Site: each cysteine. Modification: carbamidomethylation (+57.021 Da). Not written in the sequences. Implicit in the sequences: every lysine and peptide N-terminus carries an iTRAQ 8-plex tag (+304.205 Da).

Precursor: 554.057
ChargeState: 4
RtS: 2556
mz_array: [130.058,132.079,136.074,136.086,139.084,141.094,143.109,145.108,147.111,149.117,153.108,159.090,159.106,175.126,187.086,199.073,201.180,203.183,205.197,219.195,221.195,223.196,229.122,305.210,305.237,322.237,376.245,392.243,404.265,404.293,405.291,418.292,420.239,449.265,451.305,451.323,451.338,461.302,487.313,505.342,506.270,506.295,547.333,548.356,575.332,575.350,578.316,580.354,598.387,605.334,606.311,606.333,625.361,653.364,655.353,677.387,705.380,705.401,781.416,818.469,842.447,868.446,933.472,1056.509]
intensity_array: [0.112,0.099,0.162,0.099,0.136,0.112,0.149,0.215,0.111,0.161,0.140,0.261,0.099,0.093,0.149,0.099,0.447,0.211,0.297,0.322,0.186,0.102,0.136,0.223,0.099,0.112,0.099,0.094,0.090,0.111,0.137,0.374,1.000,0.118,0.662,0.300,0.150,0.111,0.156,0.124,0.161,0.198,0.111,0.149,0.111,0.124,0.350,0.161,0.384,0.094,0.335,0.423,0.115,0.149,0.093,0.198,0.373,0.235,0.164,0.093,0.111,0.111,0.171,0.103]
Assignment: SGGFQSMGLSYPVFK
Certainty: high
Modifications: only the fixed ones
Monoisotopic mass: 2212.1812 Da
Bond coverage: 9 of 14
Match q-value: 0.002
Precursor neutral mass: 2212.199 Da
Peak assignments:
598.387  y2+
451.323  y1+
506.295  b3+
781.416  b5+
136.074  imm Y
653.364  b4+
449.265  b2+
625.361  a4+
868.446  b6+
1056.509  b8+
392.243  b1+

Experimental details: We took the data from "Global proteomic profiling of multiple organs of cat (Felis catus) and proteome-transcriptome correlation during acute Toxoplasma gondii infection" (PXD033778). Sample source (organism): Felis catus. Sample conditions: time: 7 days post-infection. The protease used was trypsin. For these measurements the instrument was TripleTOF 5600.